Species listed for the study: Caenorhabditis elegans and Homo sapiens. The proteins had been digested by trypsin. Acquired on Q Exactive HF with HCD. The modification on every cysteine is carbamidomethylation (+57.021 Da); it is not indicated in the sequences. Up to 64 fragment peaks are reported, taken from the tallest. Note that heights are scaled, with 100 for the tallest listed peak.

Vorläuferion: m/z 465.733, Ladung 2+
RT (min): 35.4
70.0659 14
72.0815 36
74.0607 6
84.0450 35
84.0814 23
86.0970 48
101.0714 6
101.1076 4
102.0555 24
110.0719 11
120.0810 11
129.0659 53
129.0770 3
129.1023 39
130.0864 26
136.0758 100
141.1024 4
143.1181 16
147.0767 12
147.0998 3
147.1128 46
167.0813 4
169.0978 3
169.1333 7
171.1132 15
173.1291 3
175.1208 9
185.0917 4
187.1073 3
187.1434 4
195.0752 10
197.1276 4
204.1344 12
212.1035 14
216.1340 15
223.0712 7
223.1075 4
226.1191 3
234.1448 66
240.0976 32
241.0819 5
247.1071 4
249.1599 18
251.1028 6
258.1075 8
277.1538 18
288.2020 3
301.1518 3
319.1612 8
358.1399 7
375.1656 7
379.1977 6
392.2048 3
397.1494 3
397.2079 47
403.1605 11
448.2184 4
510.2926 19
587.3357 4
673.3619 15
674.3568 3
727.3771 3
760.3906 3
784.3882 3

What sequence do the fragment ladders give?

The precursor ion at m/z 465.733 carries charge 2+, so its neutral mass is 929.451 Da.

y ions: C-terminus first, starting mass water plus a proton (19.018):
y1 147.1128: +128.0950 = K
y2 234.1448: +87.0320 = S
y3 397.2079: +163.0631 = Y
y4 510.2926: +113.0847 = L/I
y5 673.3619: +163.0693 = Y
Delta (MH+ - last y): 257.10 = perhaps A + W, or C(+57.02) + P, or E + Q (order unknown)

These singly charged ions give only part of the sequence: [257.10 Da]YLYSK. Read L as L or I.

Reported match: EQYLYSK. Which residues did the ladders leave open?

- EQ: calculated 257.101, observed 257.10
The whole peptide comes to 929.449 Da, against 929.451 measured.

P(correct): 0.98
Peaks accounted for: 147.11 y1 +K; 234.14 y2 +S; 397.21 y3 +Y; 510.29 y4 +L; 673.36 y5 +Y; 258.11 b2 +EQ; 129.10 y1-H2O; 130.09 y1-NH3; 216.13 y2-H2O; 379.20 y3-H2O; 784.39 y6-NH3; 392.20 y6-H2O++; 240.10 b2-H2O; 241.08 b2-NH3; 403.16 b3-H2O; 102.06 a1; 223.11 internal YS-CO; 249.16 internal YL-CO; 251.10 internal YS; 277.15 internal YL; 84.05 imm E-H2O; 84.08 imm K-NH3; 86.10 imm L/I; 101.07 imm Q; 101.11 imm K; 136.08 imm Y